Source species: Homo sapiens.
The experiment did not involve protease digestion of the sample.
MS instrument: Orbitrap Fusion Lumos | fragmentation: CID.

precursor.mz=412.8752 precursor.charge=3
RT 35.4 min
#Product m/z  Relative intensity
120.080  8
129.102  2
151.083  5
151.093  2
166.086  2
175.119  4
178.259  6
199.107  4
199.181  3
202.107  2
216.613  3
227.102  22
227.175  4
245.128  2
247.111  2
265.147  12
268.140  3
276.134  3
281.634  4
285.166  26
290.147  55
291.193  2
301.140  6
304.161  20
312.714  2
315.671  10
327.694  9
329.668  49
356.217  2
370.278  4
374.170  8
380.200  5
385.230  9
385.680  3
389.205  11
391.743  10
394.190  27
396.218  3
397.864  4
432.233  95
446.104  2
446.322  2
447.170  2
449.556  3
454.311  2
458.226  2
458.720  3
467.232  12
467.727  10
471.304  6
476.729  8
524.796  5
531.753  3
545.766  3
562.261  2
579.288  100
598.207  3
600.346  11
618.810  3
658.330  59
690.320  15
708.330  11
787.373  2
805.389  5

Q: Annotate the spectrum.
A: y1 at 175.12; y2 at 304.16; y3++ at 216.61; y4 at 579.29; y4++ at 290.15; y5 at 708.33; y7++ at 476.73; b2 at 285.17; b3 at 432.23; b4++ at 265.15; b5 at 658.33; b5++ at 329.67; b7++ at 467.23; b8++ at 531.75; y4-NH3 at 562.26; y4-NH3++ at 281.63; y5-H2O at 690.32; y6-H2O++ at 394.19; y7-H2O++ at 467.73; b2-NH3 at 268.14; b7-H2O++ at 458.23; b7-NH3++ at 458.72; parent++ at 618.81; int PE-CO at 199.11; int PE at 227.10; int FP at 245.13; int QF at 276.13; int FPE at 374.17; imm F at 120.08

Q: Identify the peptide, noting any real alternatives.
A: RQFPEFQER
Assignment confidence: 99%
Close rivals: none

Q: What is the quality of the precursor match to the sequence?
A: The calculated value is m/z 412.8755, and the resulting error is -0.8 ppm.

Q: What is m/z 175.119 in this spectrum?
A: m/z 175.119 is y1: the last residue (R), charge 1+.

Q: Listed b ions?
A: b2, b3, b4, b5, b7 and b8.

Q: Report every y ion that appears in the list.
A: y1, y2, y3, y4, y5 and y7.